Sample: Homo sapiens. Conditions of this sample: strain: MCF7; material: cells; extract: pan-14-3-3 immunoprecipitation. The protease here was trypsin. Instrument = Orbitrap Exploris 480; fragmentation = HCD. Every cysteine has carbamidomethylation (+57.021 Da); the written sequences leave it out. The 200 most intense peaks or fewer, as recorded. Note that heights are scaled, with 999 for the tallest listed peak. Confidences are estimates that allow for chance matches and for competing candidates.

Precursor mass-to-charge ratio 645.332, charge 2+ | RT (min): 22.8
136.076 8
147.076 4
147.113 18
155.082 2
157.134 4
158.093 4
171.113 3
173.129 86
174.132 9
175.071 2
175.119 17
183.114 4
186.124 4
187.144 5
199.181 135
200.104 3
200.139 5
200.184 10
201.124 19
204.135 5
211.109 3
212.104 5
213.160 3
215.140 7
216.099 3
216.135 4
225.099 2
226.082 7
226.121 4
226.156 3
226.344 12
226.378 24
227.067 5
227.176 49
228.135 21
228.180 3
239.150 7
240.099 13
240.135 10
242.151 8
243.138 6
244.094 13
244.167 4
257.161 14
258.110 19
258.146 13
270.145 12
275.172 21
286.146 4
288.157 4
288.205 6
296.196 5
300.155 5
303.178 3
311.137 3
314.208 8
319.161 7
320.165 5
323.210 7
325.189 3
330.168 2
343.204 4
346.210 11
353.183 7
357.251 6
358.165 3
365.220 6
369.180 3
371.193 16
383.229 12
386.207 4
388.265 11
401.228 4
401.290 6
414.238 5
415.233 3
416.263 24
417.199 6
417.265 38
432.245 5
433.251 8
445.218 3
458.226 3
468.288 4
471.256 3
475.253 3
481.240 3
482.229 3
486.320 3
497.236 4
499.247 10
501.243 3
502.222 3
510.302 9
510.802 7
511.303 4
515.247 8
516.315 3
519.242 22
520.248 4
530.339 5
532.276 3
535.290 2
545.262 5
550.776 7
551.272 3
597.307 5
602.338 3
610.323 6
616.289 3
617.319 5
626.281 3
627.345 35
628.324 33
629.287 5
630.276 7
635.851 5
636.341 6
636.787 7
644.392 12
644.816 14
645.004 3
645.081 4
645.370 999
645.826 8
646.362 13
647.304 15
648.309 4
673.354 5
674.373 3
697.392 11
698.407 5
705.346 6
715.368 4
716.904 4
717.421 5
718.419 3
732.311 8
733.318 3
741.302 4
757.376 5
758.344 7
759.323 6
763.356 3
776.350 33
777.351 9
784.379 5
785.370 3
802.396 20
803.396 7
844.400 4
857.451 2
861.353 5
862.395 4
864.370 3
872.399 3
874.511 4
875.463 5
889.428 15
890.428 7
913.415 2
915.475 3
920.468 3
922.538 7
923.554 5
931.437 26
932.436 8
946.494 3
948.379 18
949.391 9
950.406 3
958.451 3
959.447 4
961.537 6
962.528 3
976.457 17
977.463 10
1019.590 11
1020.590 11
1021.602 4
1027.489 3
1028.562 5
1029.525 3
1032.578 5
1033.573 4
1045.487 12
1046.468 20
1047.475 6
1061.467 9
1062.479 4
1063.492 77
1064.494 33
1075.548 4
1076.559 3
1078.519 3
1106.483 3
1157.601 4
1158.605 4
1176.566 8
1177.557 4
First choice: IISSIEQKEEN
Reliability: high
Elemental formula: C54H92N14O22
Explained intensity: 23%
Bonds covered: 9 of 10
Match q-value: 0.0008
From protein: 14-3-3 protein epsilon (YWHAE, P62258)
Organism: Homo sapiens
Precursor neutral mass: 1288.649 Da
Order not shown by the fragments: K8-E9
Explained peaks: 519.242 is y4, 647.304 is y5, 776.350 is y6, 889.428 is y7, 445.218 is y7++, 976.457 is y8, 1063.492 is y9, 1176.566 is y10, 227.176 is b2, 314.208 is b3, 1028.562 is b9, 1157.601 is b10, 244.094 is y2-H2O, 502.222 is y4-NH3, 629.287 is y5-H2O, 630.276 is y5-NH3, 758.344 is y6-H2O, 759.323 is y6-NH3, 872.399 is y7-NH3, 958.451 is y8-H2O, 959.447 is y8-NH3, 1045.487 is y9-H2O, 1046.468 is y9-NH3, 296.196 is b3-H2O, 383.229 is b4-H2O, 199.181 is a2, 270.145 is int ISS-H2O, 288.157 is int ISS, 330.168 is int SIE, 353.183 is int IEQ-H2O, 371.193 is int IEQ, 386.207 is int EQK, 417.199 is int SSIE, 458.226 is int SIEQ, 515.247 is int EQKE, 200.184 is a2 iso1, 228.180 is b2 iso1, 520.248 is y4 iso1, 648.309 is y5 iso1, 777.351 is y6 iso1, 890.428 is y7 iso1, 977.463 is y8 iso1, 1047.475 is y9-NH3 iso1, 1064.494 is y9 iso1, 1158.605 is b10 iso1